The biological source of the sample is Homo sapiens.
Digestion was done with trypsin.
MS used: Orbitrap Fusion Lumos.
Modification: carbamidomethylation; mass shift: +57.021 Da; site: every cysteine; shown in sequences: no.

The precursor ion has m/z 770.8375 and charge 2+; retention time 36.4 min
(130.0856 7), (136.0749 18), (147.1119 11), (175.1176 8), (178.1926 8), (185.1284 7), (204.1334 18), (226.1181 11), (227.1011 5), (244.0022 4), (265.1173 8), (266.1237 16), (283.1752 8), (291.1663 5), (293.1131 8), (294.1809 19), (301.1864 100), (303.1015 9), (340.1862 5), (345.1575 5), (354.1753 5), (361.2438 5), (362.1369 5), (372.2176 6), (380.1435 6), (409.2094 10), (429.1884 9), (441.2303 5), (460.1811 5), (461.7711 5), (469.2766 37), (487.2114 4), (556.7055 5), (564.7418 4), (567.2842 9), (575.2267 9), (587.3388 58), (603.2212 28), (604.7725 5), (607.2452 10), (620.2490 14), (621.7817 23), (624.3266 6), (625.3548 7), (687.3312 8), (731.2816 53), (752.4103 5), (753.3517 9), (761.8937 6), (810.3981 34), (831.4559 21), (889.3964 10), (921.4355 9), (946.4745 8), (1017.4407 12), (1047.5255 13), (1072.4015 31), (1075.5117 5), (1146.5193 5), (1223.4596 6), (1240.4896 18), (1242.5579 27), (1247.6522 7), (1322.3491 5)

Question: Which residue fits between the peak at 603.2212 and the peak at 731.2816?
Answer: The gap is 128.0604, which matches glutamine (Q), residue mass 128.0586.

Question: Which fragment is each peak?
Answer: 130.0856 (y1-NH3), 136.0749 (imm. Y), 147.1119 (y1), 204.1334 (y2), 226.1181 (internal-QP), 227.1011 (internal-PE), 266.1237 (internal-HQ), 283.1752 (y3-H2O), 301.1864 (y3), 303.1015 (b2), 429.1884 (internal-YHQ), 469.2766 (y5), 575.2267 (a4), 603.2212 (b4), 731.2816 (b5), 810.3981 (y8), 921.4355 (y9-NH3), 1072.4015 (b8), 1075.5117 (y10), 1223.4596 (b10-NH3), 1240.4896 (b10)

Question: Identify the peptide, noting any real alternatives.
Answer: {"(+42.01)-MEYHQPEDPAPGK": "almost certain"}
Probably mixed in: YESLTDPSKLDSGK, charge 2, m/z 770.38; its peaks: 291.1663 (y3), 293.1131 (b2), 380.1435 (b3), 831.4559 (y8), 1047.5255 (y10), 1247.6522 (y12)